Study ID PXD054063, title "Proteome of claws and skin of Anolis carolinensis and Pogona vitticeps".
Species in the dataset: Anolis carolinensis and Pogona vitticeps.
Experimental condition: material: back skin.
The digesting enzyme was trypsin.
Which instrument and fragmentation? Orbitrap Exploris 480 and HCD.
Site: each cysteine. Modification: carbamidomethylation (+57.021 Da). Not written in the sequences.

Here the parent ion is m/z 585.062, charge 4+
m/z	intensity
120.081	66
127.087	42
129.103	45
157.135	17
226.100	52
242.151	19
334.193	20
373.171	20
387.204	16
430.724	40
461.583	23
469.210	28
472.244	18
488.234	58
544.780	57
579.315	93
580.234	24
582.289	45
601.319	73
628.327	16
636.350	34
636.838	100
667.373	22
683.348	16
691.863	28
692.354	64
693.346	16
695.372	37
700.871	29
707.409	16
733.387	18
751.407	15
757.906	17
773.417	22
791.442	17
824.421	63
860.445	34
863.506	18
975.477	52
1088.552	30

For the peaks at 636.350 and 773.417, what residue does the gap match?
For a gap of 137.067, the match is histidine (H), with residue mass 137.059.

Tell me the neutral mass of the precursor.
The neutral mass is 2336.219 Da, from (m/z − 1.00728) × 4.

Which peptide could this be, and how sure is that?
(pyro)-QNKDLIELQALIDSHFEGRK (prob. 0.99)

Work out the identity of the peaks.
| m/z | ion |
|---|---|
| 636.350 | y5 |
| 773.417 | y6 |
| 387.204 | y6++ |
| 860.445 | y7 |
| 430.724 | y7++ |
| 975.477 | y8 |
| 488.234 | y8++ |
| 1088.552 | y9 |
| 544.780 | y9++ |
| 601.319 | y10++ |
| 636.838 | y11++ |
| 700.871 | y12++ |
| 469.210 | b4 |
| 582.289 | b5 |
| 695.372 | b6 |
| 824.421 | b7 |
| 129.103 | y1-H2O |
| 472.244 | y4-NH3 |
| 628.327 | y11-NH3++ |
| 691.863 | y12-H2O++ |
| 692.354 | y12-NH3++ |
| 226.100 | b4-H2O++ |
| 242.151 | internal LQ |
| 120.081 | immonium F |

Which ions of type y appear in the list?
y5, y6, y7, y8, y9, y10, y11 and y12.